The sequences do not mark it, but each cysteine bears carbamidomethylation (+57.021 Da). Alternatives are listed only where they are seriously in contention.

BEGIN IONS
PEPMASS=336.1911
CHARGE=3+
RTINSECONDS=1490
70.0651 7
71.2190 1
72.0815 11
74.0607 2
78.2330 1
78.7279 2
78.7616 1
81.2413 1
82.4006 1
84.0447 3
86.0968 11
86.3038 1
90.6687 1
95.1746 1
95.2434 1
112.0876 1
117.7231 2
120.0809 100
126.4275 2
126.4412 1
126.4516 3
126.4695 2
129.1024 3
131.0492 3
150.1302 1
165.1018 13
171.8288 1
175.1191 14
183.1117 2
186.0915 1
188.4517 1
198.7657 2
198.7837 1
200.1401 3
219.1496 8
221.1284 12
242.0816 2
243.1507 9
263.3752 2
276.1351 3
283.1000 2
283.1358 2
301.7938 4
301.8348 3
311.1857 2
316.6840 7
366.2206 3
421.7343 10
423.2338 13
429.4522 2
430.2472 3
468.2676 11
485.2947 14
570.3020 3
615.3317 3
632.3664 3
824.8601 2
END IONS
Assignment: FQVFPGRR (0.99)
Modifications: none
Calculated monoisotopic mass: 1005.5508 Da
Matched intensity: 62%
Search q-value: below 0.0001
Protein: Exonuclease domain-containing protein (SMACR_05533, A0A8S9A078)
Location: 336-343
Organism: Sordaria macrospora
Neutral mass: 1005.551 Da
Stretches of unproven order: P5-R7
Matched peaks: 120.0809: immonium F | 175.1191: y1 | 485.2947: y4 | 72.0815: immonium V | 468.2676: y4-NH3 | 421.7343: y7-NH3²⁺ | 243.1507: y4²⁺ | 70.0651: immonium P | 316.6840: y5²⁺ | 430.2472: y7²⁺ | 84.0447: immonium Q-NH3 | 366.2206: y6²⁺ | 632.3664: y5 | 276.1351: b2 | 615.3317: y5-NH3 | 311.1857: internal-PGR | 112.0876: immonium R-NH3

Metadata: The analysed material came from Sordaria macrospora. Sample details: strain: R19027 (wild type); genotype: wild type; genome: PRJNA391581; material: mycelium; time: 7 days; medium: BMM liquid medium; method: trypsin digestion, pH 8. Proteolysis was carried out with trypsin.